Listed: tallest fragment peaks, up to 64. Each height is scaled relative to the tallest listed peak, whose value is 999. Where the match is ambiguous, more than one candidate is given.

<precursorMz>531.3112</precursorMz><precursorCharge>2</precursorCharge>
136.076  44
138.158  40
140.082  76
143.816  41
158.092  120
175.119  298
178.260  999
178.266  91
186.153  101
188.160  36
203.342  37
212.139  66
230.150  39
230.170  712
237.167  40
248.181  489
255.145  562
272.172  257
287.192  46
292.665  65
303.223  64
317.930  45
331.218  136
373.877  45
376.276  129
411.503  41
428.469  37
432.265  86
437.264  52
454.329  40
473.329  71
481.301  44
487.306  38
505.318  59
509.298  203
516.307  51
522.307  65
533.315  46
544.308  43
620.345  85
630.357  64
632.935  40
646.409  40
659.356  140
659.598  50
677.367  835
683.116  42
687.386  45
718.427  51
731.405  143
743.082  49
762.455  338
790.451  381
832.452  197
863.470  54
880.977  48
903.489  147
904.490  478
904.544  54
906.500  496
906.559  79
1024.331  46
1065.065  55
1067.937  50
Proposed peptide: (+229.16)-TTTSGLPR - 99%
Elemental formula: C42[13C]4H81N12[15N]O15 | Backbone bonds with an ion: 7 of 7 | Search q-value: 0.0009 | Observed mass: 1060.608 Da
Fragment matches: 175.119: y1 | 272.172: y2 | 630.357: y6 | 731.405: y7 | 331.218: b1 | 432.265: b2 | 533.315: b3 | 620.345: b4 | 677.367: b5 | 790.451: b6 | 158.092: y1-NH3 | 255.145: y2-NH3 | 659.356: b5-H2O | 303.223: a1 | 505.318: a3 | 762.455: a6 | 522.307: p-H2O++ | 230.170: whole tag

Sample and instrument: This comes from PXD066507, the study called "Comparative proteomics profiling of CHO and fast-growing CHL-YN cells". Organism: Cricetulus griseus. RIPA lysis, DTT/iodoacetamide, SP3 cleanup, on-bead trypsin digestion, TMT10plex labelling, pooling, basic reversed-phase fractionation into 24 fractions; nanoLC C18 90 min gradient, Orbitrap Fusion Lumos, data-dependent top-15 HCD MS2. Experimental condition: tmt channels: CHO-K1-IgG cells, CHL-YN-IgG cells, lung tissue (triplicates); fraction: 23. Digest: trypsin. Instrument: Orbitrap Fusion Lumos (fragmentation by HCD).